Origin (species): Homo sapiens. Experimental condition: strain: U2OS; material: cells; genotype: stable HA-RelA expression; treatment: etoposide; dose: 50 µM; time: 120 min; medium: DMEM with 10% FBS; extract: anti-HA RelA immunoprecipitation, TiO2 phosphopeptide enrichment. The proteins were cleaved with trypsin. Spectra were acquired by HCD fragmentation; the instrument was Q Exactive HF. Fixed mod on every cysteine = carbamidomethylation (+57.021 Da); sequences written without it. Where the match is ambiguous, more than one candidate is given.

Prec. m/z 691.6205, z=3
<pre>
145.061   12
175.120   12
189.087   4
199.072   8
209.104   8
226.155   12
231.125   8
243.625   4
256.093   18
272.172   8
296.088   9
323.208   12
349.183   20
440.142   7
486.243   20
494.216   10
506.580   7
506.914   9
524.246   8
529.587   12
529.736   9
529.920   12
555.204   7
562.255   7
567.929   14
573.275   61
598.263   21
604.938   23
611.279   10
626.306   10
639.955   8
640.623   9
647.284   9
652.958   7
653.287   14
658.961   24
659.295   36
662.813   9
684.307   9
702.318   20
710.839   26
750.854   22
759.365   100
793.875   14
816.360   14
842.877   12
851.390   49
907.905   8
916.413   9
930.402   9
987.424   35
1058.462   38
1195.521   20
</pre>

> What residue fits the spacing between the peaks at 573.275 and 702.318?
The step is 129.043; glutamate (E) has residue mass 129.043 and matches it.

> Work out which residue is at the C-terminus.
R, that is, arginine.

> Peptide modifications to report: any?
Yes, this peptide has phosphorylation on S5.

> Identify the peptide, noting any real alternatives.
- GSEDS(+79.97)PPKHAGNNESHSSR (confidence 0.99)

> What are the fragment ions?
b2 (145.061), y1 (175.120), int(HA) (209.104), int(PK) (226.155), y4 2+ (243.625), b3-H2O (256.093), int(PPK) (323.208), y3 (349.183), y4 (486.243), y9 2+ (494.216), y10 2+ (529.736), b6-H3PO4 (555.204), y5 (573.275), y11 2+ (598.263), p-H3PO4 3+ (658.961), p-H3PO4 3+ iso1 (659.295), y6-H2O (684.307), y6 (702.318), y13 2+ (710.839), y14-NH3 2+ (750.854), y14 2+ (759.365), y15-H3PO4 2+ (793.875), y7 (816.360), y16-H3PO4 2+ (851.390), y8 (930.402), y9 (987.424), y10 (1058.462), y11 (1195.521)

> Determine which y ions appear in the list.
y1, y3, y4, y5, y6, y7, y8, y9, y10, y11, y13 and y14.

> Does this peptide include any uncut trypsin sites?
The sequence shows 1: after K8.

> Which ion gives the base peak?
Ion: y14 2+. m/z: 759.365. Corresponds to the last 14 residues (PPKHAGNNESHSSR), charge 2+.

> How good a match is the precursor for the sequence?
m/z (calc) = 691.6188; error = +2.5 ppm.